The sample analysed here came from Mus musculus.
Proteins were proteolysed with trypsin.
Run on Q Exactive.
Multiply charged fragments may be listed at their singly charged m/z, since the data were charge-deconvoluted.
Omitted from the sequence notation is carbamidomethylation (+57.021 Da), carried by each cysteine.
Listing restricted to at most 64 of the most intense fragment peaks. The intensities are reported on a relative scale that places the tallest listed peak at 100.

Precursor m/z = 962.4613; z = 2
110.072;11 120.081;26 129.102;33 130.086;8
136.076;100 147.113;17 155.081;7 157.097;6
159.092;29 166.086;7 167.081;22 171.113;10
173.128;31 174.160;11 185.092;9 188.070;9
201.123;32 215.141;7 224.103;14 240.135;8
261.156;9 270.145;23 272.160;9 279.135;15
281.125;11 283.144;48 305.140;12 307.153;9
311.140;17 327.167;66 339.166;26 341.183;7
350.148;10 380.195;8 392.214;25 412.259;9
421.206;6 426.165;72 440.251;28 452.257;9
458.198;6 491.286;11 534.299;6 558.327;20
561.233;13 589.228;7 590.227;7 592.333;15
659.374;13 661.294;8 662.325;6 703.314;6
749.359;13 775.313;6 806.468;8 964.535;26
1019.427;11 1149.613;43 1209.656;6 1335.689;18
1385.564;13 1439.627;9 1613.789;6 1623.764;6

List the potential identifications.
YFDYWGQGTTITVSSAK
Chance of being right: 90%
Runners-up: YFDYWGQGTTLTVSSAK (10%)
Leucine and isoleucine cannot be told apart here.

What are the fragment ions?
{"120.081": "immonium F", "129.102": "y1-H2O", "130.086": "y1-NH3", "136.076": "immonium Y", "147.113": "y1", "159.092": "immonium W", "201.123": "y2-NH3", "215.141": "internal-TI", "283.144": "a2", "311.140": "b2", "350.148": "internal-YW", "392.214": "y4", "426.165": "b3", "491.286": "y5", "561.233": "a4", "589.228": "b4", "592.333": "y6", "775.313": "b5", "806.468": "y8", "964.535": "y10", "1149.613": "y12", "1335.689": "y13", "1613.789": "y15"}

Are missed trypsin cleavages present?
No missed cleavages.

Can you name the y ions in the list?
y1, y4, y5, y6, y8, y10, y12, y13 and y15.

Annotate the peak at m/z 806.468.
m/z 806.468 = y8; the last 8 residues (TITVSSAK), charge 1+.

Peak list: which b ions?
b2, b3, b4 and b5.